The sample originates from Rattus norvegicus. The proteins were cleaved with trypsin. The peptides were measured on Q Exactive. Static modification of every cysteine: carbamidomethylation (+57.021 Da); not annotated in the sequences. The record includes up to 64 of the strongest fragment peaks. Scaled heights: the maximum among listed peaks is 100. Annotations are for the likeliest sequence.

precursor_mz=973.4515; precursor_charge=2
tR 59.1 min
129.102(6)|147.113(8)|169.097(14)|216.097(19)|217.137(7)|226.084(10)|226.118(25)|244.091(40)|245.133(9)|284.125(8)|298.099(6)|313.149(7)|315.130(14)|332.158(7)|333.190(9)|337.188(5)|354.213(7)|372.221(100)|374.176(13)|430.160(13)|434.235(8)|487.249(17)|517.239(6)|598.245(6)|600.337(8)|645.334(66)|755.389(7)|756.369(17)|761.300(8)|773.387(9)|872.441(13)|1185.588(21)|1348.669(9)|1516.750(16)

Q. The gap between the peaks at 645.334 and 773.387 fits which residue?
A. They sit 128.053 apart, and that matches glutamine (Q) (residue mass 128.059).

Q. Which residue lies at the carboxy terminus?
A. K (lysine).

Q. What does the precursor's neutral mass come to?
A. 1944.888 Da [(m/z − 1.00728) × 2].

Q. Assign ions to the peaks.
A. 147.113 = y1; 333.190 = y2; 434.235 = y3; 645.334 = y5; 773.387 = y6; 1185.588 = y10; 1348.669 = y11; 1516.750 = y13; 244.091 = b2; 315.130 = b3; 430.160 = b4; 598.245 = b6; 761.300 = b7; 129.102 = y1-H2O; 755.389 = y6-H2O; 756.369 = y6-NH3; 226.084 = b2-H2O; 298.099 = b3-NH3; 216.097 = a2; 169.097 = internal PA; 226.118 = internal QP; 284.125 = internal ADP; 313.149 = internal PNT; 332.158 = internal PAY; 517.239 = internal PAYGQ

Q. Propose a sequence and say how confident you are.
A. NEADPAYGQQVQPNTWK [99%]

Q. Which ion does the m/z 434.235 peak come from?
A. m/z 434.235 is assigned as y3, that is, the last 3 residues (TWK), charge 1+.

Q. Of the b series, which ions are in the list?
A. b2, b3, b4, b6 and b7.

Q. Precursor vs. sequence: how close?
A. Since the calculated m/z is 973.4556, the error works out to -4.2 ppm.

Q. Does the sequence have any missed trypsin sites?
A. No, none.